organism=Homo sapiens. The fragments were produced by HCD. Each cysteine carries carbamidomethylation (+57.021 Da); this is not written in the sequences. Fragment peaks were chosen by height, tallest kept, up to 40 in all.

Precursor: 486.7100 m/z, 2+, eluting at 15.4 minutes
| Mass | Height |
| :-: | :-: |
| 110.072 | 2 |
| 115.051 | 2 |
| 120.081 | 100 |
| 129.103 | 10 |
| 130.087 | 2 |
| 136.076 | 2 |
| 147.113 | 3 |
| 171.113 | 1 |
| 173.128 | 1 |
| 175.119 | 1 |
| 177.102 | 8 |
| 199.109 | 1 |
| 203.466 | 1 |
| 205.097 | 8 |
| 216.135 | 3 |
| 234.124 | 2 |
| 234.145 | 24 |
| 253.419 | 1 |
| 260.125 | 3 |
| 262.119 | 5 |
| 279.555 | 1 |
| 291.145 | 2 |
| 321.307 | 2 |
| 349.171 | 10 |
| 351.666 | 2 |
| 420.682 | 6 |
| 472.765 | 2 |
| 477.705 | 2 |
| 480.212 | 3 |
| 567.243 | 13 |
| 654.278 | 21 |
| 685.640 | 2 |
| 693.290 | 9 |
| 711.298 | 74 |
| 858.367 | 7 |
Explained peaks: b2 = 115.051 | immonium F = 120.081 | y1-18 = 129.103 | y1-17 = 130.087 | y1 = 147.113 | GF-28 internal = 177.102 | GF internal = 205.097 | y2-18 = 216.135 | a3 = 234.124 | y2 = 234.145 | b3 = 262.119 | y3 = 349.171 | y8-18^2 = 420.682 | precursor-18^2 = 477.705 | y4 = 480.212 | y5 = 567.243 | y6 = 654.278 | y7-18 = 693.290 | y7 = 711.298 | y8 = 858.367
Possible peptides:
#1 GGFGSSMDSK - 99%
PTMs: none
Theoretical neutral mass: 971.4018 Da
Matched intensity: 93%
Species: Homo sapiens
Order not fixed by the main ion series: none